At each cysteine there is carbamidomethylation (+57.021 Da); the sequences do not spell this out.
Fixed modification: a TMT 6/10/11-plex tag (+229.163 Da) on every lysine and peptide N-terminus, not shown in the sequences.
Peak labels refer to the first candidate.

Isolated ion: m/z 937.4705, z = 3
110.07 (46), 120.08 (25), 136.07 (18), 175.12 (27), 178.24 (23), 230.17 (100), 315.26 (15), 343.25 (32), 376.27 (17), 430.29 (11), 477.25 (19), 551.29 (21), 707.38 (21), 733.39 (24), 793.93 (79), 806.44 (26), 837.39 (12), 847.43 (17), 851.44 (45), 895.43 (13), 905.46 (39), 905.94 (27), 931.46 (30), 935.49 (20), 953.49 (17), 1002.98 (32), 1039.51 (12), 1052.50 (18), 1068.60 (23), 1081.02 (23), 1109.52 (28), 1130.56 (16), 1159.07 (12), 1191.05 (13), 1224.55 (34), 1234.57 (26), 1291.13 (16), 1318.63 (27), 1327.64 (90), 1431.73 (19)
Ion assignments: 230.17 (whole tag), 793.93 (y12^2+), 851.44 (y13^2+), 1224.55 (b9), 343.25 (b1), 1002.98 (b13^2+), 931.46 (p-H2O^3+), 1109.52 (b8), 175.12 (y1), 1318.63 (b20^2+), 1234.57 (y20^2+), 806.44 (y8), 120.08 (imm F), 733.39 (b5), 1081.02 (b15^2+), 551.29 (y5), 707.38 (y7), 935.49 (y9), 477.25 (y4-NH3), 136.07 (imm Y), 1052.50 (b14^2+), 847.43 (b6), 1130.56 (b16^2+), 315.26 (a1), 1191.05 (y19^2+), 1159.07 (b17^2+), 1039.51 (y16^2+), 430.29 (b2)
Top candidate: LSSSENFDDYMKEVGVGFATR
Match probability: 0.99
Formula: C118[13C]8H194N28[15N]2O40S; Protein's organism: Felis catus; Measured neutral mass: 2809.390 Da; Residues whose order the peaks leave open: S3-E5, F7-D8, Y10-K12, F18-T20

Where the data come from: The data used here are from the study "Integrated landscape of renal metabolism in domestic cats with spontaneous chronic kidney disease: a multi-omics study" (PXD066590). Biological source: Felis catus. The sample: material: kidney cortex. Cleavage enzyme: trypsin. Instrument: Orbitrap Fusion Lumos.